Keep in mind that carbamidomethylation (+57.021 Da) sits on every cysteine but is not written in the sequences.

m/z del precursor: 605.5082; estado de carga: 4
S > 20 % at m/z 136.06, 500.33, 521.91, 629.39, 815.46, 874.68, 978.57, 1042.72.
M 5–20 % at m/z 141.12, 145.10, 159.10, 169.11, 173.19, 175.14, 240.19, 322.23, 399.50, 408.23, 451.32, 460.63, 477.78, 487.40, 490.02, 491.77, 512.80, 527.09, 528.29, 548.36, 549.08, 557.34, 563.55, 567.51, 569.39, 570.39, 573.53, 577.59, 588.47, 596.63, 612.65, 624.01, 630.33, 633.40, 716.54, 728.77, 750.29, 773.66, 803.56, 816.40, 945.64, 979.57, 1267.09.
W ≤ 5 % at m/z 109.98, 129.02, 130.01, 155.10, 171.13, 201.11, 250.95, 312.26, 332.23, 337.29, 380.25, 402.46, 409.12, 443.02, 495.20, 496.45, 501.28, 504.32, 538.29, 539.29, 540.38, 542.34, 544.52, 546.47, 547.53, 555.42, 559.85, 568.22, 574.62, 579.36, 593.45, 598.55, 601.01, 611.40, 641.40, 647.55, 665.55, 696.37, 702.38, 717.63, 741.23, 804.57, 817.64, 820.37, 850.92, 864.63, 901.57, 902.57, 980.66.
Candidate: ATSM[Oxidation]DHGM[Oxidation]QYSSIYWETSHR
How sure: 99%
Formula: C102H147N29O36S2 | Error: +1.3 ppm | Organism: Toxoplasma gondii | Neutral mass: 2418.004 Da
Ion assignments:
m/z 136.06: Y immonium
m/z 145.10: a2
m/z 159.10: W immonium
m/z 173.19: b2
m/z 175.14: y1
m/z 312.26: y2
m/z 408.23: y6 2+
m/z 500.33: y4
m/z 501.28: y4 iso1
m/z 611.40: y5-H2O
m/z 629.39: y5
m/z 630.33: y5 iso1
m/z 633.40: y10 2+
m/z 815.46: y6
m/z 816.40: y6 iso1
m/z 978.57: y7
m/z 979.57: y7 iso1

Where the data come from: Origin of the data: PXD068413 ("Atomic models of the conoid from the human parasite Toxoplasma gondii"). The sample is from Toxoplasma gondii. Isolated conoid preparation run on 12% Bis-Tris SDS-PAGE, lanes cut into three sections and pooled, in-gel trypsin digestion; 2 h gradient on C18 CSH nanocolumn, Orbitrap Eclipse OT-IT-HCD. Proteolysis was carried out with trypsin. MS instrument: Orbitrap Eclipse. MS2 resolution: low (0.5 m/z tolerance).